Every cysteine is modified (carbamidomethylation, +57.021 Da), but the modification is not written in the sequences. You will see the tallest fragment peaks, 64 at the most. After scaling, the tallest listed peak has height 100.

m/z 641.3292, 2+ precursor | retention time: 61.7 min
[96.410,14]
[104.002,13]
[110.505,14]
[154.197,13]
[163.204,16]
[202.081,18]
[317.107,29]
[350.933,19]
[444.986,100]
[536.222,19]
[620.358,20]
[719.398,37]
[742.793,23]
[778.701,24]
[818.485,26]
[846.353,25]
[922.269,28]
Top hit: SNDFVVLCSLK
Probability: 90%
Other contenders: none in contention
Molecular formula: C56H92N14O18S | Calculated mass: 1280.6435 Da | Precursor error: +0.3 ppm | Intensity explained: 25% | Bonds covered: 4 of 10 | Protein: Proteasome subunit alpha type (GSPATT00019175001, A0DPM6) | Location: 40-50 | Organism: Paramecium tetraurelia | Precursor neutral mass: 1280.644 Da
Fragment assignments: y6 = 719.40, y7 +V = 818.49, b2 +SN = 202.08, b3 +D = 317.11

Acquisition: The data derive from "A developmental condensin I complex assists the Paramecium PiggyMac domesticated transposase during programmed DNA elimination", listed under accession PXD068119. Taxon: Paramecium tetraurelia. The study asks how the Paramecium PiggyMac (Pgm) domesticated transposase and its PgmL partners are targeted during programmed DNA elimination. Proximity labelling proteomes of Pgm and PgmL4a revealed condensin I subunits, and immunoprecipitations of a developmental condensin tested its physical links to the cleavage machinery. The protease here was trypsin. The mass spectrometer used for acquisition was timsTOF Pro 2.